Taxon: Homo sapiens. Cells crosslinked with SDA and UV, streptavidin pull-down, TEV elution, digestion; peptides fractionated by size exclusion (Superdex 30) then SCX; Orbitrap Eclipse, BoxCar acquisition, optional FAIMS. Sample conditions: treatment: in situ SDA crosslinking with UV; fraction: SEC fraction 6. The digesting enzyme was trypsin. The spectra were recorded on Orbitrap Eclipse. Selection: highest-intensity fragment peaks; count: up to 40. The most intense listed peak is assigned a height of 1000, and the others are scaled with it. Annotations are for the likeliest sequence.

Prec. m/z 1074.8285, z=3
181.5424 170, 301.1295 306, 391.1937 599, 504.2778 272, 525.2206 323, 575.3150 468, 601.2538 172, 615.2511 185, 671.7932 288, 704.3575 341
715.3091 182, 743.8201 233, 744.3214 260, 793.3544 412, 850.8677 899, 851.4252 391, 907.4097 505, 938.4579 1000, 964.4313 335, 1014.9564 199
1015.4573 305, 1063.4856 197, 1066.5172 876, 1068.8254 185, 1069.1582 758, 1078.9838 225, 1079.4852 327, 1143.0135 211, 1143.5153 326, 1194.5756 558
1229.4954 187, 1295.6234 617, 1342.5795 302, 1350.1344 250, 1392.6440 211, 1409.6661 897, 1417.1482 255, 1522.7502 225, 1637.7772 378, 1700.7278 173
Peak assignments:
* 301.1295 = b2
* 391.1937 = y3
* 504.2778 = y4
* 525.2206 = b4
* 575.3150 = y5
* 615.2511 = b10²⁺
* 671.7932 = b11²⁺
* 704.3575 = y6
* 715.3091 = b12²⁺
* 743.8201 = b13²⁺
* 744.3214 = b13²⁺ isotope
* 793.3544 = b14²⁺
* 850.8677 = b15²⁺
* 851.4252 = y7
* 907.4097 = b16²⁺
* 938.4579 = y8
* 964.4313 = b17²⁺
* 1014.9564 = b18²⁺
* 1015.4573 = b18²⁺ isotope
* 1066.5172 = y9
* 1068.8254 = parent-H2O³⁺
* 1069.1582 = parent-NH3³⁺
* 1078.9838 = b19²⁺
* 1079.4852 = b19²⁺ isotope
* 1143.0135 = b20²⁺
* 1143.5153 = b20²⁺ isotope
* 1194.5756 = y10
* 1229.4954 = b10
* 1295.6234 = y11
* 1342.5795 = b11
* 1392.6440 = y12-NH3
* 1409.6661 = y12
* 1522.7502 = y13
* 1637.7772 = y14
* 1700.7278 = b15
Peptide: YHSHPGFGC(cam)WLSGVDINTQQSFEALSER
Confidence: confident
Formula: C142H204N40O45S
Calculated mass: 3221.4625 Da
Error: +0.4 ppm
Cleavages seen: 18 of 27
Source protein: 26S proteasome non-ATPase regulatory subunit 14 (PSMD14, O00487)
Organism: Homo sapiens
Observed mass: 3221.464 Da
Order taken from the database: Y1-H2, S3-H4, P5-W10, S26-R28